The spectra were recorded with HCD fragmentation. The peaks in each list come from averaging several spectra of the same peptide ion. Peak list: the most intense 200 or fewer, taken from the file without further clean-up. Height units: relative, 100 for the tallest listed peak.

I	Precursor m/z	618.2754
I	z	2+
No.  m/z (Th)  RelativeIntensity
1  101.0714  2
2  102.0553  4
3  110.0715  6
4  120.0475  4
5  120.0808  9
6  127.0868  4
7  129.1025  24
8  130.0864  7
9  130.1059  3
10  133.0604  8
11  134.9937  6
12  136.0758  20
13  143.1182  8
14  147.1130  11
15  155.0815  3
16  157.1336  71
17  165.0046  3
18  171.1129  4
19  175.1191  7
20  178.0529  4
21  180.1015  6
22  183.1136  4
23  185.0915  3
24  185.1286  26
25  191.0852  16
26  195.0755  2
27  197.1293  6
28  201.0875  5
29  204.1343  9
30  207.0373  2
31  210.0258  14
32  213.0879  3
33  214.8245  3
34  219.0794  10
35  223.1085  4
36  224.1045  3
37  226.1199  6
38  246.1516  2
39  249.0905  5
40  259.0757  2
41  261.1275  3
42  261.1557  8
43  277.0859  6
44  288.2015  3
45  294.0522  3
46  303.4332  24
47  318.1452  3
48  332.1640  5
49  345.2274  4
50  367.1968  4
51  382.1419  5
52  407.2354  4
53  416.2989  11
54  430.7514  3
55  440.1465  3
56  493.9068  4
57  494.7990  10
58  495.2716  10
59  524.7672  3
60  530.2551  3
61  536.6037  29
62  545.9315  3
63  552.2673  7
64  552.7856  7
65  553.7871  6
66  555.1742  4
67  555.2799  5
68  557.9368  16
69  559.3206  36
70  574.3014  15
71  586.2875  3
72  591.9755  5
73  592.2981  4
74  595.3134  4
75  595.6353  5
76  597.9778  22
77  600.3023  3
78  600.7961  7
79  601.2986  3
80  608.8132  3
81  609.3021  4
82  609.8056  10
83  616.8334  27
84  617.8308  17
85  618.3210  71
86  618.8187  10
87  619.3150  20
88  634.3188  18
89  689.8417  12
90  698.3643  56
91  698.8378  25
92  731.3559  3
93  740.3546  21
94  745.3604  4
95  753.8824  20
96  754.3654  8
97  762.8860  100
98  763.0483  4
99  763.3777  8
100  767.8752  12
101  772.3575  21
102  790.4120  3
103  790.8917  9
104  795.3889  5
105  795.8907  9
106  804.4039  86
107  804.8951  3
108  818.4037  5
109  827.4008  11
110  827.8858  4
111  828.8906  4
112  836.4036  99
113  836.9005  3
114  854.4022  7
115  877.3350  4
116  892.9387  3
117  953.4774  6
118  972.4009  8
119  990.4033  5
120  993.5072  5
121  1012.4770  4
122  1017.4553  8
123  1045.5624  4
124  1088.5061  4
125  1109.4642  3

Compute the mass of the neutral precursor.
First m/z − 1.00728, then × 2: 1234.536 Da.

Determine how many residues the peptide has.
10 residues.

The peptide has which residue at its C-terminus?
The residue is lysine (K).

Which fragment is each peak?
120.05: a1
120.08: immonium F
129.10: y1-H2O
130.09: y1-NH3
130.11: y1-H2O iso1
136.08: immonium Y
147.11: y1
155.08: b2-CH4SO
191.09: a2
219.08: b2
261.16: y2
318.15: b3-CH4SO
382.14: b3
790.41: y7-CH4SO
836.40: y7-H2O
854.40: y7
953.48: y8-CH4SO
1088.51: y9

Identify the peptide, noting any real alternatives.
{"M[+15.9949]AYAM[+15.9949]DFINK": "very high, 99%"}